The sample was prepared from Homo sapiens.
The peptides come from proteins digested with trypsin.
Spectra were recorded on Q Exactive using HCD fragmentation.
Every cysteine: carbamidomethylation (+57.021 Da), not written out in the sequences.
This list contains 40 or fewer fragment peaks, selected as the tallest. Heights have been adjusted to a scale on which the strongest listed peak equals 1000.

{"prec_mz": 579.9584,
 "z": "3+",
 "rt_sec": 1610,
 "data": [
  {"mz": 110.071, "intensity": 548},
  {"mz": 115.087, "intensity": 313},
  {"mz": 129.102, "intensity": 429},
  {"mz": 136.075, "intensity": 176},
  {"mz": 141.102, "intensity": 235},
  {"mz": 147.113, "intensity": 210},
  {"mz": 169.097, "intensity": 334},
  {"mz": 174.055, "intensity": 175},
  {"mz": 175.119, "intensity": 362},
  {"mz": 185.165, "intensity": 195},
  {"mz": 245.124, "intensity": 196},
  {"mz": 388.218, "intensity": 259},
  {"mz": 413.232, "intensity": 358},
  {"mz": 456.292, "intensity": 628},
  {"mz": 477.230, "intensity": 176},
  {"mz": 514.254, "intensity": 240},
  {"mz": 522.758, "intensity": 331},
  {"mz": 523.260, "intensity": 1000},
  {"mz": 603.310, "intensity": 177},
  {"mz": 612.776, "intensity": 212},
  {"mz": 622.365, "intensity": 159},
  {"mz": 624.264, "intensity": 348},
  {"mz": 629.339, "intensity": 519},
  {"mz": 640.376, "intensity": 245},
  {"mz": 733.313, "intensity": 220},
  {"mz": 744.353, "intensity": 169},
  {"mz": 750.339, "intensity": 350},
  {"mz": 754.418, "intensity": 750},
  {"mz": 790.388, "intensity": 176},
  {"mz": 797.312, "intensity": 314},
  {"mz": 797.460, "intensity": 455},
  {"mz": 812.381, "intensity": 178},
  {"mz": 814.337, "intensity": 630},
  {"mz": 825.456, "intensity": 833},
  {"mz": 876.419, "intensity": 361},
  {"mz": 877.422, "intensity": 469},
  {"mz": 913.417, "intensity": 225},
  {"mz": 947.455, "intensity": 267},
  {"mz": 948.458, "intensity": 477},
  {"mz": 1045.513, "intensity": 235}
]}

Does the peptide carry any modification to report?
Yes. Present: oxidation to kynurenine on W10 and oxidation on M11.

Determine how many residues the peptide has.
Residues: 15.

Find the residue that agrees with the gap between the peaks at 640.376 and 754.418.
The gap amounts to 114.042; the matching residue is asparagine (N) at residue mass 114.043.

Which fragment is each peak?
y1+ +K (147.113); y4+ +ENS (477.230); y5+ +M(ox) (624.264); y6+ +W(kyn) (814.337); b4+ (456.292); b6+ +PS (640.376); b7+ +N (754.418); b8+ +A (825.456); b8++ (413.232); y1-H2O+ (129.102); y6-CH4SO+ (750.339); y6-NH3+ (797.312); b6-H2O+ (622.365); b13-NH3++ (744.353); a8+ (797.460)

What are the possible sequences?
SRVLPSNAVW(kyn)M(ox)ENSK
Probability correct: 90%

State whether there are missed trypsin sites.
1 (after R2).

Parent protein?
Acyl-coenzyme A thioesterase 9, mitochondrial (ACOT9, Q9Y305), residues 278 to 292.